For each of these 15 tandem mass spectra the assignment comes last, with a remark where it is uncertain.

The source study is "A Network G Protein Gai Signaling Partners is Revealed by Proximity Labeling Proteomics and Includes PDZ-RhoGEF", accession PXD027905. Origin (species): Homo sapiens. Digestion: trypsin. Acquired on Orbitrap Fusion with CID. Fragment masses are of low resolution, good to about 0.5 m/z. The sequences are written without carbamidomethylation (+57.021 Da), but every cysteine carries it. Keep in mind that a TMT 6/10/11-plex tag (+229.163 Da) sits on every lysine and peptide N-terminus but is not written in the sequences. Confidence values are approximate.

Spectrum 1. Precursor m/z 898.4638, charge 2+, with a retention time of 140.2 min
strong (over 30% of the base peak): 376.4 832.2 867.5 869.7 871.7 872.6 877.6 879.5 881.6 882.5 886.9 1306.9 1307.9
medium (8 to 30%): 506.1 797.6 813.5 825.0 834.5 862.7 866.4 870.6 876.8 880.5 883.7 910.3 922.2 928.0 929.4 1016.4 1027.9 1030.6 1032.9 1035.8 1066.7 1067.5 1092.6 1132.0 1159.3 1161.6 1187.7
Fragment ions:
- 376.4: y1 +K
- 1030.6: y6
- 1161.6: y7 +M
- 506.1: b2 +YL
- 879.5: b5 +EMI
- 880.5: b5 M+1
Ranking:
* YLEMIYSMCK (confidence 90%)

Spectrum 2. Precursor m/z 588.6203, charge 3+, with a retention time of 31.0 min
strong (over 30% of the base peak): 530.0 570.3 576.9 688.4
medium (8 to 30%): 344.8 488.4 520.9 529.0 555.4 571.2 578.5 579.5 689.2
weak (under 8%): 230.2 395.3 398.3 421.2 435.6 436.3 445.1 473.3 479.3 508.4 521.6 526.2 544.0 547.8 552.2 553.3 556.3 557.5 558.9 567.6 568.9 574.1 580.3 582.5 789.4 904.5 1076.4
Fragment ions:
- 688.4: y7
- 344.8: y7++
- 789.4: y8 +T
- 395.3: y8++
- 488.4: b7++
- 1076.4: b8 +T
- 479.3: b7-H2O++
- 530.0: b8-H2O++
- 578.5: b9-H2O++
- 689.2: y7 M+1
Ranking:
* QNSNSQSTPGSSGQR (confidence 60%)

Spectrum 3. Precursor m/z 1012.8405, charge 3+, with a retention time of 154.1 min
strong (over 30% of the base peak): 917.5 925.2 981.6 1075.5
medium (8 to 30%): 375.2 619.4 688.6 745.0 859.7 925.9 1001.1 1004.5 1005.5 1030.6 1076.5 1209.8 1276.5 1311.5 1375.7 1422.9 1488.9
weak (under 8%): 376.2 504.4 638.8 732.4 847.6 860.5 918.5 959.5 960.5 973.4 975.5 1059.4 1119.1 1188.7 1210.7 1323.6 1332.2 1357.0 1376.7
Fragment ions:
- 375.2: y3 +SIR
- 504.4: y4 +E
- 619.4: y5 +D
- 732.4: y6 +L
- 917.5: y8 +GQ
- 1004.5: y9 +S
- 1075.5: y10 +A
- 1188.7: y11 +I
- 959.5: b7
- 1030.6: b8 +A
- 1276.5: b10 +DM
- 1375.7: b11 +V
- 688.6: b11++
- 1488.9: b12 +L
- 745.0: b12++
- 859.7: b14++ +DN
- 925.2: b15++ +M
- 981.6: b16++ +I
- 1209.8: b21++
- 1422.9: b25-H2O++
- 376.2: y3 M+1
- 918.5: y8 M+1
- 1005.5: y9 M+1
- 1076.5: y10 M+1
- 1376.7: b11 M+1
Ranking:
* ASTLDEIADMVLDNMIASGQLDESIR (confidence 99%)

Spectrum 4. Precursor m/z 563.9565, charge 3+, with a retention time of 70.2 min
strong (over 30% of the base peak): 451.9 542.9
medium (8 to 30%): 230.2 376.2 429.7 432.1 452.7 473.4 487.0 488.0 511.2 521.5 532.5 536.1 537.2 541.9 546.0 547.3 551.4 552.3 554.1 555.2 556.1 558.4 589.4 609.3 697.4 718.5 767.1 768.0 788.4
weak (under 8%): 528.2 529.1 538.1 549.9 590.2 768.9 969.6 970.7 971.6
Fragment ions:
- 376.2: y1 +K
- 473.4: y2 +P
- 718.5: y4 +NM
- 551.4: y7++ +M[Oxidation]HV
- 589.4: b3 +M[Oxidation]PD
- 487.0: b6++ +M[Oxidation]HV
Ranking:
* M[Oxidation]PDM[Oxidation]HVNMPK (confidence 75%)
* M[Oxidation]PDMHVNM[Oxidation]PK (confidence 10%)
The peaks do not settle the modification site.

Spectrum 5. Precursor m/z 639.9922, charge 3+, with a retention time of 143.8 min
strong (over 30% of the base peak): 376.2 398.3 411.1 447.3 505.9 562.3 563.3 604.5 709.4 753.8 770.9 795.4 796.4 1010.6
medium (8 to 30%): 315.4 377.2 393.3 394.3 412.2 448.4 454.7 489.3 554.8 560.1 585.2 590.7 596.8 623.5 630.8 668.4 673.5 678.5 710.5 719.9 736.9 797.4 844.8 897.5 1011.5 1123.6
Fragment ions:
- 795.4: y6
- 398.3: y6++
- 454.7: y7++ +L
- 897.5: b5
- 1010.6: b6 +L
- 505.9: b6++
- 1123.6: b7 +L
- 562.3: b7++
- 668.4: b9++ +PD
- 796.4: y6 M+1
- 1011.5: b6 M+1
Ranking:
* FIEDYLLPDTCFR (confidence 90%)

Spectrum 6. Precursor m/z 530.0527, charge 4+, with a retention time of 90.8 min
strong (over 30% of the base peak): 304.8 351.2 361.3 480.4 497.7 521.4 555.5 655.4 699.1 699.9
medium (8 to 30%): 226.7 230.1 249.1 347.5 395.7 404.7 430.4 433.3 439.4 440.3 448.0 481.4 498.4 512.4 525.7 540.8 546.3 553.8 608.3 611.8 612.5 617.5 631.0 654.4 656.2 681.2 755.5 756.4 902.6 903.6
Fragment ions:
- 497.7: y7++
- 555.5: y8++ +D
- 611.8: y9++ +I
- 655.4: y10++ +S
- 699.1: y11++ +S
- 755.5: y12++ +L
- 480.4: b2 +LH
- 608.3: b3 +Q
- 304.8: b3++
- 361.3: b4++ +L
- 404.7: b5++ +S
- 525.7: precursor-H2O++++
Ranking:
* LHQLSSIDFSGGNRK (confidence 99%)

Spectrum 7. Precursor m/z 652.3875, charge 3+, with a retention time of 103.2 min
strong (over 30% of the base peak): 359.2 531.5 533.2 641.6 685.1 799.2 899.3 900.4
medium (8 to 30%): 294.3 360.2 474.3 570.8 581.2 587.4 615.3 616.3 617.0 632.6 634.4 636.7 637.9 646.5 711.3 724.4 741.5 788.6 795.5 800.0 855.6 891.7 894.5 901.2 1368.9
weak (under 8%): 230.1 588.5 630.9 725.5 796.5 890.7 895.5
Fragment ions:
- 359.2: y3 +LAR
- 474.3: y4 +D
- 724.4: y6 +HL
- 795.5: y7 +A
- 894.5: y8 +V
- 636.7: y11++ +TFE
- 531.5: b5++
- 581.2: b6++ +V
- 616.3: b7++ +A
- 1368.9: b8 +H
- 741.5: b9++ +L
- 799.2: b10++ +D
- 533.2: b10+++
- 855.6: b11++ +L
- 570.8: b11+++
- 294.3: b1++ or y5++
- 587.4: b1 or y5
- 685.1: b8++ or y12++
- 646.5: precursor-H2O+++
- 360.2: y3 M+1
- 725.5: y6 M+1
- 796.5: y7 M+1
Ranking:
* KPTFEVAHLDLAR (confidence 99%)

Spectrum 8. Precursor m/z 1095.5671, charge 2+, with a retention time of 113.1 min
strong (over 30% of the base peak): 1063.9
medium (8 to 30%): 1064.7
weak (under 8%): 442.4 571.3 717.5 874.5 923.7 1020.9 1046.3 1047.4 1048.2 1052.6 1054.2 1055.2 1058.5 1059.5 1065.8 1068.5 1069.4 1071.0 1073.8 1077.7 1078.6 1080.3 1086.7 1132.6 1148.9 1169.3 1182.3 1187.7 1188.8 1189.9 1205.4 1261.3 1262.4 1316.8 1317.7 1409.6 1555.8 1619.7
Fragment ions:
- 717.5: y6
- 1086.7: precursor-H2O++
Ranking:
* VLEGM[Oxidation]VEENQVNVEVTR (confidence 90%)

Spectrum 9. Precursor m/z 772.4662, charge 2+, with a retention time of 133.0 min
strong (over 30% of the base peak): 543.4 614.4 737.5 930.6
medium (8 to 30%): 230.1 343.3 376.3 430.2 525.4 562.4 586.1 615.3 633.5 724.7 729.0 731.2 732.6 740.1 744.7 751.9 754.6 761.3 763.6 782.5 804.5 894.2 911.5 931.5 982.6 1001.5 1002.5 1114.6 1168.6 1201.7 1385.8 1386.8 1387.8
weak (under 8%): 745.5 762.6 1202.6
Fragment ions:
- 376.3: y1 +K
- 562.4: y2 +W
- 633.5: y3 +A
- 762.6: y4 +E
- 930.6: y6 +PA
- 1001.5: y7 +A
- 1114.6: y8 +L
- 1201.7: y9 +S
- 343.3: b1 +L
- 430.2: b2 +S
- 543.4: b3 +L
- 614.4: b4 +A
- 782.5: b6 +PA
- 911.5: b7 +E
- 982.6: b8 +A
- 1168.6: b9 +W
- 525.4: b3-H2O
- 763.6: precursor-H2O++
- 615.3: b4 M+1
- 931.5: y6 M+1
- 1002.5: y7 M+1
- 1202.6: y9 M+1
Ranking:
* LSLAPAEAWK (confidence 99%)

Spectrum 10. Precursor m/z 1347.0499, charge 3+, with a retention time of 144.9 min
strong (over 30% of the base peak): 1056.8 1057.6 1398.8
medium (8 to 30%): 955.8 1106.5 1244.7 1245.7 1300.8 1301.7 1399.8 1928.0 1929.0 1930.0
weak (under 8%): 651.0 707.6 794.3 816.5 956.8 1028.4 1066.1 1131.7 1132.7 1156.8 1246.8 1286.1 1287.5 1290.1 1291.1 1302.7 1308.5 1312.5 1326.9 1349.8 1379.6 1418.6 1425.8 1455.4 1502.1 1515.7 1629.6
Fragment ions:
- 1300.8: y11
- 651.0: y11++
- 707.6: y12++ +L
- 1056.8: y20++
- 1106.5: y21++ +V
- 1156.8: y22++ +T
- 1349.8: y26++
- 816.5: b6
- 1131.7: b9 +DVT
- 1244.7: b10 +L
- 1928.0: b17
- 1418.6: b27++
- 1132.7: b9 M+1
- 1245.7: b10 M+1
- 1301.7: y11 M+1
- 1929.0: b17 M+1
Ranking:
* GEETGIDVTLPTGEVTVPGVSGDVSLPEIATGGLEGK (confidence 90%)

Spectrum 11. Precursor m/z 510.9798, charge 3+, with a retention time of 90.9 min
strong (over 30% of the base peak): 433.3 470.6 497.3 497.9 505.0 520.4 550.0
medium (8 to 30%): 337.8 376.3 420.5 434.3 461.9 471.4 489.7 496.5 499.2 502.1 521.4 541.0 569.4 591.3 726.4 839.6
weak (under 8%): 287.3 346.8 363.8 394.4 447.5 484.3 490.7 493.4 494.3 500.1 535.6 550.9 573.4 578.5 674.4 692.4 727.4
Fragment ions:
- 376.3: y1 +K
- 433.3: y2 +G
- 520.4: y3 +S
- 591.3: y4 +A
- 692.4: y5 +T
- 346.8: y5++
- 726.4: b5
- 363.8: b5++
- 839.6: b6 +L
- 420.5: b6++
- 470.6: b7++ +T
- 550.0: b9++ +AS
- 578.5: b10++ +G
- 573.4: y4-H2O
- 674.4: y5-H2O
- 337.8: y5-H2O++
- 394.4: y6-H2O++
- 461.9: b7-H2O++
- 497.3: b8-H2O++
- 541.0: b9-H2O++
- 569.4: b10-H2O++
- 505.0: precursor-H2O+++
- 434.3: y2 M+1
- 521.4: y3 M+1
- 727.4: b5 M+1
Ranking:
* TQGPILTASGK (confidence 99%)

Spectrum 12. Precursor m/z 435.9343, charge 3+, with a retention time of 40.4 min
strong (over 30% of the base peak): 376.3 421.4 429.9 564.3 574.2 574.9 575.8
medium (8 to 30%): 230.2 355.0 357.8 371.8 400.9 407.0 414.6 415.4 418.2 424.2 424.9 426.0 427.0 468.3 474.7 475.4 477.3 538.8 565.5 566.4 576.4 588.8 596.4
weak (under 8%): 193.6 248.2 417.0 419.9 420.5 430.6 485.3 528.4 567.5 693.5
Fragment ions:
- 376.3: y1 +K
- 477.3: y2 +T
- 564.3: y3 +S
- 693.5: y4 +E
- 193.6: b1++ +R
- 485.3: b2 +V
- 371.8: b4++ +QE
- 415.4: b5++ +S
- 468.3: b2-NH3
- 596.4: b3-NH3
- 429.9: precursor-H2O+++
Ranking:
* RVQESTK (confidence 99%)

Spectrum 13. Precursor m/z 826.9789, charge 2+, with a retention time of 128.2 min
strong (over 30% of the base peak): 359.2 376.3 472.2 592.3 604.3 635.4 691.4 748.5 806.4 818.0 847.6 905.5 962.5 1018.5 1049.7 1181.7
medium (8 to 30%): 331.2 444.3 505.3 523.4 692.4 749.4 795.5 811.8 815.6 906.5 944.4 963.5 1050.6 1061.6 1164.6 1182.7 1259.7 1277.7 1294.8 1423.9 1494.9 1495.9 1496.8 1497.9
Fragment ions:
- 376.3: y1 +K
- 505.3: y2 +E
- 592.3: y3 +S
- 691.4: y4 +V
- 806.4: y5 +D
- 905.5: y6 +V
- 1018.5: y7 +L
- 1181.7: y8 +Y
- 1294.8: y9 +I
- 359.2: b1 +E
- 472.2: b2 +I
- 635.4: b3 +Y
- 748.5: b4 +L
- 847.6: b5 +V
- 962.5: b6 +D
- 1061.6: b7 +V
- 1277.7: b9 +SE
- 1164.6: y8-NH3
- 1259.7: b9-H2O
- 331.2: a1
- 444.3: a2 or y6-H2O++
- 818.0: precursor-H2O++
- 692.4: y4 M+1
- 749.4: b4 M+1
- 906.5: y6 M+1
- 963.5: b6 M+1
- 1182.7: y8 M+1
Ranking:
* EIYLVDVSEK (confidence 99%)

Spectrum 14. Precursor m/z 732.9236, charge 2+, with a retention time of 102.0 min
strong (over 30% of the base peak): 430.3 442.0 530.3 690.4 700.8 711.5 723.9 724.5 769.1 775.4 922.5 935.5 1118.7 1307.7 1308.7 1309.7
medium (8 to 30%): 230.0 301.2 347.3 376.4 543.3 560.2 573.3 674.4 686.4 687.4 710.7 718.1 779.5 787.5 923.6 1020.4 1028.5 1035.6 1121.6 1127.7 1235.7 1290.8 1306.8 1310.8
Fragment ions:
- 779.5: y6
- 1020.4: y8 +QL
- 1121.6: y9 +T
- 573.3: b3 +NTQ
- 686.4: b4 +L
- 787.5: b5 +T
- 1028.5: b7 +LQ
- 1127.7: b8 +V
- 1290.8: b9 +Y
- 723.9: precursor-H2O++
Ranking:
* NTQLTLQVYR (confidence 99%)

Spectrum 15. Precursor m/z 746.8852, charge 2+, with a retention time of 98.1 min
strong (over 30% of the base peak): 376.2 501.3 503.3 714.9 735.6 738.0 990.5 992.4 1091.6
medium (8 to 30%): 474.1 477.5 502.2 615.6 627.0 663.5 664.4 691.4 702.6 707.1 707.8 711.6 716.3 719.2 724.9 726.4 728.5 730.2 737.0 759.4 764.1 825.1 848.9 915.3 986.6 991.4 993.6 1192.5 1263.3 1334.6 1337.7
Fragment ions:
- 501.3: y5
- 990.5: y9
- 1192.5: y11 +SD
- 503.3: b3 +ASD
- 992.4: b7
- 1091.6: b8 +V
- 738.0: precursor-H2O++
- 502.2: y5 M+1
- 991.4: y9 M+1
- 993.6: b7 M+1
Ranking:
* ASDTCLDVIGGR (confidence 90%)